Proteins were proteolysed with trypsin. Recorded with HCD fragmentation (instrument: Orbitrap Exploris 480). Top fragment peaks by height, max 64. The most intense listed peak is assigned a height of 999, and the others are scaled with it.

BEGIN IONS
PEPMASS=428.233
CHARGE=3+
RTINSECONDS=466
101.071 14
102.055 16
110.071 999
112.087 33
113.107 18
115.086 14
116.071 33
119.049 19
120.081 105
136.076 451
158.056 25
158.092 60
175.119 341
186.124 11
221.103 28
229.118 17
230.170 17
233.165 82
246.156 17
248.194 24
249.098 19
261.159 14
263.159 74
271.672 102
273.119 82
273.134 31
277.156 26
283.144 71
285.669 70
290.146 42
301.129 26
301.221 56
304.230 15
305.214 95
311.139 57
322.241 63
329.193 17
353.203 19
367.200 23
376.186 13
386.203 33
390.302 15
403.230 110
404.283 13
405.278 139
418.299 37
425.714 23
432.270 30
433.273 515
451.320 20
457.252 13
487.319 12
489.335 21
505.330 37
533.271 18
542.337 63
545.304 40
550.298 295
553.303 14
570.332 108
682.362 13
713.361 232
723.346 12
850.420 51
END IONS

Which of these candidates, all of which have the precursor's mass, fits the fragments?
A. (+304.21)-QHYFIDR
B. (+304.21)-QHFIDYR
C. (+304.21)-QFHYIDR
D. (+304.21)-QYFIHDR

The answer is A. A count of matched b and y ions gives 11 for A, 7 for B, 6 for C and 5 for D.

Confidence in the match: secure, 99%
Peak assignments: 110.071 = immonium H | 433.273 = b1 | 136.076 = immonium Y | 175.119 = y1 | 550.298 = y4 | 713.361 = y5 | 405.278 = a1 | 403.230 = y3 | 570.332 = b2 | 120.081 = immonium F | 305.214 = whole tag | 233.165 = int(FI-CO) | 273.119 = y2-NH3 | 283.144 = int(YF-CO) | 285.669 = b2^2+ | 542.337 = a2 | 158.092 = y1-NH3 | 311.139 = int(YF) | 850.420 = y6 | 290.146 = y2 | 386.203 = y3-NH3 | 112.087 = immonium R-NH3 | 273.134 = int(HY-CO) | 301.129 = int(HY) | 277.156 = b2-NH3^2+ | 367.200 = b3^2+ | 425.714 = y6^2+ | 533.271 = y4-NH3 | 229.118 = int(ID) | 261.159 = int(FI) | 101.071 = immonium Q | 553.303 = b2-NH3 | 376.186 = int(FID)